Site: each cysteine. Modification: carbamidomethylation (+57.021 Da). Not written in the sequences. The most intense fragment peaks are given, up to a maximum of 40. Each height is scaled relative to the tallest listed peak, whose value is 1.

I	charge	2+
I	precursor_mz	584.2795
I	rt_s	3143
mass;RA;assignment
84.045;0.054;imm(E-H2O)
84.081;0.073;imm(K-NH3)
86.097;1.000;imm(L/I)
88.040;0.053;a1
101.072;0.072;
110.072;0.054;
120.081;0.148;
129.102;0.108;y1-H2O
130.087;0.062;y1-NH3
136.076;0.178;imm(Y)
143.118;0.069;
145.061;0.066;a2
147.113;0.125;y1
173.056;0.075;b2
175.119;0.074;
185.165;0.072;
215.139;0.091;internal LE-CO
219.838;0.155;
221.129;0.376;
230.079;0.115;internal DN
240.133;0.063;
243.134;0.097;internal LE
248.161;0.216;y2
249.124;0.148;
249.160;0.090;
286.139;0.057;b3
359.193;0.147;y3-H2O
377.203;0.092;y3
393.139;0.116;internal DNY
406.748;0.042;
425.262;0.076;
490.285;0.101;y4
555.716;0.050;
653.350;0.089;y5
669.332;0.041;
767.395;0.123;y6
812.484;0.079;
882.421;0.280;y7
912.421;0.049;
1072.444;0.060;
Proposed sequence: DGLDNYLETK
Confidence in the match: 0.99
Modifications: none | Monoisotopic mass: 1166.5455 Da | Precursor mass error: -0.9 ppm | Explained intensity: 66% | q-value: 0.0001 | Precursor neutral mass: 1166.544 Da

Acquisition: The sample is from Drosophila melanogaster. Conditions of this sample: material: flight muscle. Enzyme used for proteolysis: trypsin. Acquired on Q Exactive HF with HCD.